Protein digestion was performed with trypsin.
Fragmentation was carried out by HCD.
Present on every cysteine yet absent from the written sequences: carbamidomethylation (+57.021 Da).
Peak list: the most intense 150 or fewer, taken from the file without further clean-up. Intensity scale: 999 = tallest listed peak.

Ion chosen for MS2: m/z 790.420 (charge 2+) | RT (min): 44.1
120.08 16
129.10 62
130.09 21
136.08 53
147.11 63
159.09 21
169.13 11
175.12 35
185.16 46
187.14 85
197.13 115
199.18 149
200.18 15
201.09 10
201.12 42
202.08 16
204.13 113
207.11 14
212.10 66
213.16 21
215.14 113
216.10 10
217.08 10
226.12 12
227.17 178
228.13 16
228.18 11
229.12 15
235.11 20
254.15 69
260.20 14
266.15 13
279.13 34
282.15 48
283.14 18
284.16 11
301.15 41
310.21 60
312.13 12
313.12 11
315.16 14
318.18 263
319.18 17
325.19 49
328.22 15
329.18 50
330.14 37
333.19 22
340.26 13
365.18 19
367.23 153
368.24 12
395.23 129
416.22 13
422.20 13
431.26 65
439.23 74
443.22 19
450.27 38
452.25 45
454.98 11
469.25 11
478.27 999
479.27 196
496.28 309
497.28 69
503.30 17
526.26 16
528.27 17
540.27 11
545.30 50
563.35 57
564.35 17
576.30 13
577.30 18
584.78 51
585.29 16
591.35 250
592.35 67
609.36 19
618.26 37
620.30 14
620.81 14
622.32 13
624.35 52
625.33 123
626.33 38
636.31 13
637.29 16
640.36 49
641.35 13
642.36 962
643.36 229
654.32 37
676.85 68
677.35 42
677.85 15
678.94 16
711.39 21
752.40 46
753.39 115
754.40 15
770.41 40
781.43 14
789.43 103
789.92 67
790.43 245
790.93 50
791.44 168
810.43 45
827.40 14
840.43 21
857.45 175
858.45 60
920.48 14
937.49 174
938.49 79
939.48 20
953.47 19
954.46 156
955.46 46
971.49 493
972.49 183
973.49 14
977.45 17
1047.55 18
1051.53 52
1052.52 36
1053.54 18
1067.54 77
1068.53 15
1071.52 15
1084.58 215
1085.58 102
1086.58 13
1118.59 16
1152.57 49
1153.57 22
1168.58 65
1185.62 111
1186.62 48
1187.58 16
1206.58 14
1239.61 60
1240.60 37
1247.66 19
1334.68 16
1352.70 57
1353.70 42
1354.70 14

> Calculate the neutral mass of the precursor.
Applying (m/z − 1.00728) × 2 yields 1578.825 Da.

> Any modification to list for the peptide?
Yes. What should be reported: cyclisation to pyroglutamate on the N-terminus.

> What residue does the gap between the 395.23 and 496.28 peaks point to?
The step is 101.05; threonine (T) has residue mass 101.05 and matches it.

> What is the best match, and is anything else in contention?
(pyro)-QGILTINSQPNINGK [0.90]

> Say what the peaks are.
- 129.10: y(1)-H2O
- 130.09: y(1)-NH3
- 147.11: y(1)
- 187.14: int. LT-CO
- 197.13: int. LT-H2O
- 199.18: int. IL-CO
- 200.18: int. IL-CO iso1
- 202.08: int. NS
- 204.13: y(2)
- 212.10: int. PN
- 215.14: int. LT
- 216.10: int. SQ
- 226.12: int. QP
- 227.17: int. IL
- 228.13: int. IN
- 228.18: int. IL iso1
- 254.15: a(3)
- 282.15: b(3)
- 301.15: y(3)-NH3
- 310.21: int. ILT-H2O
- 312.13: int. NSQ-H2O
- 315.16: int. INS
- 318.18: y(3)
- 319.18: y(3) iso1
- 325.19: int. PNI
- 328.22: int. ILT
- 329.18: int. TIN
- 330.14: int. NSQ
- 367.23: a(4)
- 368.24: a(4) iso1
- 395.23: b(4)
- 416.22: int. TINS
- 431.26: y(4)
- 439.23: int. PNIN
- 443.22: int. INSQ
- 478.27: b(5)-H2O
- 479.27: b(5)-H2O iso1
- 496.28: b(5)
- 497.28: b(5) iso1
- 528.27: y(5)-NH3
- 545.30: y(5)
- 591.35: b(6)-H2O
- 592.35: b(6)-H2O iso1
- 609.36: b(6)
- 625.33: y(6)-NH3
- 626.33: y(6)-NH3 iso1
- 641.35: y(12)-NH3 2+
- 642.36: y(6)
- 643.36: y(6) iso1
- 753.39: y(7)-NH3
- 770.41: y(7)
- 810.43: b(8)
- 840.43: y(8)-NH3
- 857.45: y(8)
- 858.45: y(8) iso1
- 920.48: b(9)-H2O
- 953.47: y(9)-H2O
- 954.46: y(9)-NH3
- 955.46: y(9)-NH3 iso1
- 971.49: y(9)
- 972.49: y(9) iso1
- 1067.54: y(10)-NH3
- 1084.58: y(10)
- 1085.58: y(10) iso1
- 1086.58: y(10) iso2
- 1185.62: y(11)
- 1186.62: y(11) iso1

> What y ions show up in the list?
y1, y2, y3, y4, y5, y6, y7, y8, y9, y10 and y11.

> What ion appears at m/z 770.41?
m/z 770.41 is identified as y(7), representing the last 7 residues (QPNINGK), charge 1+.